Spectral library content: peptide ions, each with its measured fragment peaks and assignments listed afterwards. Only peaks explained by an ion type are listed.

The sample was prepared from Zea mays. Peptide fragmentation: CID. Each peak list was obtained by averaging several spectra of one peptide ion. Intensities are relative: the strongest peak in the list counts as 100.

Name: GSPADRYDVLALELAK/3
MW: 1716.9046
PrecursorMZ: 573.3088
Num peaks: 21
218.145 4 y2
331.234 5 y3
379.241 5 y7^2
443.254 2 y4-NH3
460.272 7 y4
472.218 2 b9-H2O^2
525.289 100 y14^3
528.762 3 b10-H2O^2
537.759 4 b10^2
554.296 6 y15^3
567.307 5 p-H2O^3
567.634 7 p-NH3^3
644.393 21 y6
703.384 5 y12^2
718.309 13 internal-PADRYD
730.380 2 y13-NH3^2
738.903 12 y13^2
757.476 11 y7
787.429 36 y14^2
862.350 4 b8
961.426 3 b9
Match probability: 99%

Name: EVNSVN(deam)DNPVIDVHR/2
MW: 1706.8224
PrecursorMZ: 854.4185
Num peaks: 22
312.172 13 y2
343.156 14 b3
411.238 16 y3
412.175 30 b4-H2O
430.185 27 b4
501.259 14 a5
511.242 51 b5-H2O
526.264 45 y4
529.253 25 b5
639.346 24 y5
644.279 16 b6
683.330 12 y12^2
740.351 41 y13^2
759.305 15 b7
835.466 53 y7
845.402 88 p-H2O^2
845.900 100 p-NH3^2
873.346 17 b8
949.509 29 y8
1064.533 17 y9
1179.559 72 y10
1278.630 12 y11
Match probability: 99%

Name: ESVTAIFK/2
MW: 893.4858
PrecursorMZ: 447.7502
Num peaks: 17
276.162 4 y2-H2O
286.170 7 internal-TAI
288.150 4 a3
294.175 31 y2
298.134 4 b3-H2O
399.180 13 b4-H2O
407.259 20 y3
433.236 3 internal-TAIF
470.217 7 b5-H2O
478.293 42 y4
561.330 5 y5-H2O
579.340 100 y5
583.298 3 b6-H2O
660.397 3 y6-H2O
678.407 38 y6
747.429 2 y7-H2O
765.439 22 y7
Match probability: 99%

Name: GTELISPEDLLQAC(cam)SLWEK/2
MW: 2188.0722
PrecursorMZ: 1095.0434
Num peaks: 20
401.195 68 b4
462.228 19 y3
486.284 39 a5
496.269 18 b5-H2O
514.278 90 b5
573.315 15 a6
583.298 27 b6-H2O
601.310 100 b6
662.339 13 y5
794.879 15 y13^2
822.366 20 y6
827.398 12 b8
838.394 22 y14^2
893.403 29 y7
951.471 11 y16^2
1021.466 26 y8
1055.510 9 b10
1086.022 15 p-H2O^2
1588.736 14 y13
1589.755 16 y13+i
Match probability: 99%

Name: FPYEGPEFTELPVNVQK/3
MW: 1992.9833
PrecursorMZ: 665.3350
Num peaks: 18
342.696 7 y6^2
390.155 3 internal-PYE
488.267 13 y4
537.223 9 b4
538.288 5 internal-PVNVQ
587.338 7 y5
594.245 7 b5
684.392 100 y6
691.299 5 b6
797.478 16 y7
820.341 32 b7
926.510 9 y8
927.524 5 y8+i
949.400 6 b8-H2O
967.405 13 b8
1050.442 8 b9-H2O
1068.462 8 b9
1197.493 18 b10
Match probability: 98%